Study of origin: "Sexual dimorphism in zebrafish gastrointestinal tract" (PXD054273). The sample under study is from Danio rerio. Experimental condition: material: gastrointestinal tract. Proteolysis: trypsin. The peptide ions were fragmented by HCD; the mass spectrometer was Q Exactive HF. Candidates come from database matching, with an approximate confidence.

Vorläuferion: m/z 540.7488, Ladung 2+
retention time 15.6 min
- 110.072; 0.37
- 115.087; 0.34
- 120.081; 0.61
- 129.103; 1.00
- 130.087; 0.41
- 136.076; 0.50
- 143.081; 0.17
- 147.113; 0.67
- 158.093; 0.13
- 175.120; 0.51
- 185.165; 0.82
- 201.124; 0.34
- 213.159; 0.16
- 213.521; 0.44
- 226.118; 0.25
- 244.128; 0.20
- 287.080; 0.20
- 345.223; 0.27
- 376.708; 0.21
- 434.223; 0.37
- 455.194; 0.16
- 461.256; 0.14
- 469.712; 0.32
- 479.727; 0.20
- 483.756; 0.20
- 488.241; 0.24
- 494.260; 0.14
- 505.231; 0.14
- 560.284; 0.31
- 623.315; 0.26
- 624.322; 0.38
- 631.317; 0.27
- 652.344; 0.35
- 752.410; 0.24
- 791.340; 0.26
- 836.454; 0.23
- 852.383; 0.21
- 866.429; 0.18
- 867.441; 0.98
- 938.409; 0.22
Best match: AAFC[Carbamidomethyl]HAFEK (0.99)
Modified residues: carbamidomethylation on C4; Elemental formula: C49H69N13O13S; Calculated mass: 1079.4859 Da; Precursor mass error: -2.6 ppm; Intensity explained: 37%; Protein match: NADH dehydrogenase [ubiquinone] iron-sulfur protein 5 (ndufs5, Q502P6); Position in protein: 30-38; Protein's organism: Danio rerio; Precursor neutral mass: 1079.483 Da
Fragment annotation: H immonium = 110.072; a2 = 115.087; F immonium = 120.081; y1-H2O = 129.103; y1-NH3 = 130.087; b2 = 143.081; y1 = 147.113; y7²⁺ = 469.712; y4 = 494.260; y8²⁺ = 505.231; y5 = 631.317; y6 = 791.340; y7 = 938.409